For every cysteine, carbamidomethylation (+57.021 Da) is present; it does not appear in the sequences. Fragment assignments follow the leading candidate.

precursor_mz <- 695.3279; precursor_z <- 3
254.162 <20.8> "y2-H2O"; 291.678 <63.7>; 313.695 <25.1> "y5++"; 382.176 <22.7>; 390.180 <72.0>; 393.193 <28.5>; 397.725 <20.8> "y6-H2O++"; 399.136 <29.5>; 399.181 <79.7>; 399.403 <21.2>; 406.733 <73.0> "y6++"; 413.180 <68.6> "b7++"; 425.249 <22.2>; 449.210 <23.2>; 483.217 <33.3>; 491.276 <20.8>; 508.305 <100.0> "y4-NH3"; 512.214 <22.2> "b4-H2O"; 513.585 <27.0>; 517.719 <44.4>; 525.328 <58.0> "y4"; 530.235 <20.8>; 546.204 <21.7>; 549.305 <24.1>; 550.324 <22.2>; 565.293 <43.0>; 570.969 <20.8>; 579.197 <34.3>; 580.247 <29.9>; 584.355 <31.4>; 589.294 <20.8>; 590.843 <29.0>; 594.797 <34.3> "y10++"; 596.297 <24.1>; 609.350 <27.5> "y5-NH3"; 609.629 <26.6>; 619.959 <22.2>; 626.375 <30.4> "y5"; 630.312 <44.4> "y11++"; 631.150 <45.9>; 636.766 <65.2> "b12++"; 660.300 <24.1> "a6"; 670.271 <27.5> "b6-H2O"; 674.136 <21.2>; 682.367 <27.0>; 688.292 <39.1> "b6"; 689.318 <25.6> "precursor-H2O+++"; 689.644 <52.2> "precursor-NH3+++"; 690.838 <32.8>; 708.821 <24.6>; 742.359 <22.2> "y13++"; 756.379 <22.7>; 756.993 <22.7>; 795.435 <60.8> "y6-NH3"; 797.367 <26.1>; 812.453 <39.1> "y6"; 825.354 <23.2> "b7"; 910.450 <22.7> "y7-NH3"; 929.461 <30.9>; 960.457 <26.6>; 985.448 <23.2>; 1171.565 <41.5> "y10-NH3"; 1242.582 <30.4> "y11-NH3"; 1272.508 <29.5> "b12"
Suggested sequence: EEDRASHASSSDWTPRPR, highly likely
Chemical formula: C85H130N30O32 | Calculated monoisotopic mass: 2082.9467 Da | Mass error: +7.3 ppm | Intensity explained: 47% | Backbone bonds with an ion: 7 of 17 | Protein: NAD-dependent protein deacetylase sirtuin-1 (SIRT1, Q96EB6) | Precursor neutral mass: 2082.962 Da | Order not shown by the fragments: E1-A5, S9-D12, P15-R18

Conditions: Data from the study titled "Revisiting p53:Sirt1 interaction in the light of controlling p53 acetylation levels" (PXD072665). The sample comes from Homo sapiens. Protease used: trypsin.